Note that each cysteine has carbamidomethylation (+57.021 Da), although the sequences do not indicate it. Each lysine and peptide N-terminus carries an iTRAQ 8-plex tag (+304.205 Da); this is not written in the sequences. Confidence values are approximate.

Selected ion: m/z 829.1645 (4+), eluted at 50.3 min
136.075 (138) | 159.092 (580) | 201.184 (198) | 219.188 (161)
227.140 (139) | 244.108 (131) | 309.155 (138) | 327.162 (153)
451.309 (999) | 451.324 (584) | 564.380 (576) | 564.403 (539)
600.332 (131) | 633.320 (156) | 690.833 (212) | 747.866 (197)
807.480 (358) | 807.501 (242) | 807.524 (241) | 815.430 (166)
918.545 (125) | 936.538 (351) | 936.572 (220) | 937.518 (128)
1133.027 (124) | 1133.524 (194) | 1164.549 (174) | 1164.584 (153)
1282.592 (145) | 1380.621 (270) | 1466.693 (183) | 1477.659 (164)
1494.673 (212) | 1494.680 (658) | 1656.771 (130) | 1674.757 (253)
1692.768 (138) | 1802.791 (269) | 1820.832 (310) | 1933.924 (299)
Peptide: ASHAGSWYTDNPTQLSDELEGWLK
Est. probability: 0.99
Next best: n/a
Modifications: only the fixed ones
Calculated monoisotopic mass: 3312.6512 Da
Mass error: -6.7 ppm
Share of listed intensity explained: 59%
Cleavages seen: 15 of 23
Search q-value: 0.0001
From protein: Protein MEMO1 (Ahy_A08g040935, A0A444XX95)
Order not shown by the fragments: A1-H3, A4-S6, W7-Y8, P12-T13, S16-E18
Fragment assignments: b11 at 1494.680 | y1 at 451.324 | imm(W) at 159.092 | y2 at 564.403 | y5 at 936.538 | b14 at 1820.832 | b15 at 1933.924 | b10 at 1380.621 | b13-H2O at 1674.757 | y4 at 807.501 | b10 2+ at 690.833 | b18 2+ 13C at 1133.524 | a11 at 1466.693 | b6 at 815.430 | b11-NH3 at 1477.659 | b9 2+ at 633.320 | b8 at 1164.584 | b21 2+ at 1282.592 | imm(Y) at 136.075 | b13 at 1692.768 | b3 at 600.332 | internal GW at 244.108 | y5-H2O at 918.545 | b18 2+ at 1133.027

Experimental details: The origin of the sample is Arachis hypogaea. Experimental condition: run type: fraction series; material: shell; extract: high-pH reversed-phase peptide fraction; itraq channels: mixed treatment conditions. Digestion enzyme: trypsin. Which instrument? TripleTOF 5600.